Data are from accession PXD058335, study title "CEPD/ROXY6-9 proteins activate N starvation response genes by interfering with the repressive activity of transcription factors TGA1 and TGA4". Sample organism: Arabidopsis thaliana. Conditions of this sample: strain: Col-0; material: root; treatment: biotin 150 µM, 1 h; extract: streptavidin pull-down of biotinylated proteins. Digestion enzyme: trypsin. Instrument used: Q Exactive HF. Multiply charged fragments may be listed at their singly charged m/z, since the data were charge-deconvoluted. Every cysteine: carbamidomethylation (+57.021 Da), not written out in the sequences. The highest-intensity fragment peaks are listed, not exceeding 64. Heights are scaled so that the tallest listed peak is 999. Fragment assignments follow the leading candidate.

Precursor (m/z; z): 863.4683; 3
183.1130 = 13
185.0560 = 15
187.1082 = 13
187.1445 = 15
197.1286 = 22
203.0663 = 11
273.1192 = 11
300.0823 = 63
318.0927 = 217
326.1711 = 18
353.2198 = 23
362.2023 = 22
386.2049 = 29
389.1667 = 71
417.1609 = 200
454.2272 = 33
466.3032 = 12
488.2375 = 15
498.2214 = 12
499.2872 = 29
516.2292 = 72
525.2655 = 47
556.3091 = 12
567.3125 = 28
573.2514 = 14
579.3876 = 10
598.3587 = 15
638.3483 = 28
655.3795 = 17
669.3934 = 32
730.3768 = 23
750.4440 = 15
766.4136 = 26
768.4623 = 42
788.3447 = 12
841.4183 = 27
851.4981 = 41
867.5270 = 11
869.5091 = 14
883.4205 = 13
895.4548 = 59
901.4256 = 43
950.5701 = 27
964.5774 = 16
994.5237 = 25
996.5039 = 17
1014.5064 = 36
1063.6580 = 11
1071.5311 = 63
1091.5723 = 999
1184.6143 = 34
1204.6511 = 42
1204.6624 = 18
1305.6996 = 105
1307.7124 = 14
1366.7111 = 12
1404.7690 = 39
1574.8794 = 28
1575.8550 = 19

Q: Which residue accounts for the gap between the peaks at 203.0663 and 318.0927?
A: Observed 115.0264, residue mass 115.0269, matched to aspartate (D).

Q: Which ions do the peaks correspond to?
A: 362.2023 -> y4, 525.2655 -> y5 +Y, 638.3483 -> y6 +I, 766.4136 -> y7 +Q, 895.4548 -> y8 +E, 994.5237 -> y9 +V, 1091.5723 -> y10 +P, 1204.6624 -> y11 +I, 1305.6996 -> y12 +T, 1404.7690 -> y13 +V, 1574.8794 -> y15 +GL, 203.0663 -> b2 +DS, 318.0927 -> b3 +D, 417.1609 -> b4 +V, 516.2292 -> b5 +V, 573.2514 -> b6 +G, 788.3447 -> b8 +SQ, 901.4256 -> b9 +L, 1014.5064 -> b10 +I, 1071.5311 -> b11 +G, 1184.6143 -> b12 +L, 185.0560 -> b2-H2O, 300.0823 -> b3-H2O, 498.2214 -> b5-H2O, 883.4205 -> b9-H2O, 996.5039 -> b10-H2O, 1366.7111 -> b14-H2O, 389.1667 -> a4, 488.2375 -> a5, 197.1286 -> internal-PV, 273.1192 -> internal-GSQ, 326.1711 -> internal-PVE, 386.2049 -> internal-GSQL, 454.2272 -> internal-PVEQ, 567.3125 -> internal-PVEQI, 730.3768 -> internal-PVEQIY

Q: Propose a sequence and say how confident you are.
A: DSDVVGSQLIGLVTIPVEQIYSGAK
Estimated probability: 99%

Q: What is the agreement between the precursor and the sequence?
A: Against the calculated m/z of 863.4654, the error is +3.3 ppm.